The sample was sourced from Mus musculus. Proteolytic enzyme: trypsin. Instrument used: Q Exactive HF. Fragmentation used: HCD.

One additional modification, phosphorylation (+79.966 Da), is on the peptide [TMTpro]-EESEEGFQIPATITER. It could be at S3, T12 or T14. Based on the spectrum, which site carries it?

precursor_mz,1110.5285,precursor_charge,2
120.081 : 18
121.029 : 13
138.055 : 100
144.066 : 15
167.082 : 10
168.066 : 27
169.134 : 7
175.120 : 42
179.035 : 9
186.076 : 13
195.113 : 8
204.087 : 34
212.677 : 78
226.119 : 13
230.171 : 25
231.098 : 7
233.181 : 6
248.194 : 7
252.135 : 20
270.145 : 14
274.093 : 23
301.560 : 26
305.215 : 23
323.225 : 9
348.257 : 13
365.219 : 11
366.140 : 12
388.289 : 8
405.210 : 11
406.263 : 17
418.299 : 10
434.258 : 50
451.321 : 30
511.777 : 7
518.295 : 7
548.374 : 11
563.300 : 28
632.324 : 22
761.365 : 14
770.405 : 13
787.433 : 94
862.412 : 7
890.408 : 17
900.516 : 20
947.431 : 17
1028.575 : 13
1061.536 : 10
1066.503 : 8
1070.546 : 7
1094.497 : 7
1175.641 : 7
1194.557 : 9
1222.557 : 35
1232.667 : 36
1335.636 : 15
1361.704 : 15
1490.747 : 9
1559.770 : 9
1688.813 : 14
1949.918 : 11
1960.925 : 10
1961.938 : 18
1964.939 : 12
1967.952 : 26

Looking at y7 at 787.433, y8 at 900.516 and y11 at 1232.667, the match is with S3, not with T12. The observation of y7 at 787.433, y8 at 900.516 and y11 at 1232.667 is consistent with S3 and inconsistent with T14. Site = S3; peptide = [TMTpro]-EES[Phospho]EEGFQIPATITER.

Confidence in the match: 99%
Identified fragments:
immonium F: 120.08
y1: 175.12
int TE: 231.10
int PAT-H2O: 252.14
int PAT: 270.15
whole tag: 305.22
y3: 405.21
a1: 406.26
b1: 434.26
y4: 518.30
b2: 563.30
b3-H3PO4: 632.32
b4-H3PO4: 761.37
y7-NH3: 770.41
y7: 787.43
b5-H3PO4: 890.41
y8: 900.52
b6-H3PO4: 947.43
y9: 1028.58
p-H3PO4(2+): 1061.54
b7-H3PO4: 1094.50
y10: 1175.64
b8-H3PO4: 1222.56
y11: 1232.67
b9-H3PO4: 1335.64
y12: 1361.70
y13: 1490.75
y14-H3PO4: 1559.77
y15-H3PO4: 1688.81